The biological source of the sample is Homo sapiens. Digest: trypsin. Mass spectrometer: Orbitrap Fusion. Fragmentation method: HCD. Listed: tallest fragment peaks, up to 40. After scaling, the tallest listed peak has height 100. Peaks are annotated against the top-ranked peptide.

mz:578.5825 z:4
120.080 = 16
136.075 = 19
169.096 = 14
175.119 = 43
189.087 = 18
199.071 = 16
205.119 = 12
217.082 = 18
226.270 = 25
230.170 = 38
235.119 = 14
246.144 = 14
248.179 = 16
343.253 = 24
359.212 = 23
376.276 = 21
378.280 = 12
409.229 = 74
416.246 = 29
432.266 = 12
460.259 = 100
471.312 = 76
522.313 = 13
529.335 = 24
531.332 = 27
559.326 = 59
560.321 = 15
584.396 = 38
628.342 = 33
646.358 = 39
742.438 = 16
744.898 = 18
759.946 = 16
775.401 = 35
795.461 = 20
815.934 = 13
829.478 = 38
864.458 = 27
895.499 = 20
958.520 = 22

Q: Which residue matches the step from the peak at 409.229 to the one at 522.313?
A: The match is leucine or isoleucine (L/I): gap 113.084, residue mass 113.084.

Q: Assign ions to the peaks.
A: 471.31 -> b2; 409.23 -> y3; 175.12 -> y1; 584.40 -> b3; 230.17 -> cleaved tag; 864.46 -> y8; 343.25 -> b1; 895.50 -> b15²⁺; 795.46 -> b13²⁺; 744.90 -> y13²⁺; 759.95 -> b12²⁺; 815.93 -> y15²⁺; 522.31 -> y4; 205.12 -> y3²⁺

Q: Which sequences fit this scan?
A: (+229.16)-IQIPAAPIREEAAAEIPHR
How sure: confident

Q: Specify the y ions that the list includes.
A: y1, y3, y4, y8, y13 and y15.

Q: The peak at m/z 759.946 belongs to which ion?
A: For m/z 759.946, the assignment is b12²⁺: the first 12 residues (IQIPAAPIREEA), charge 2+.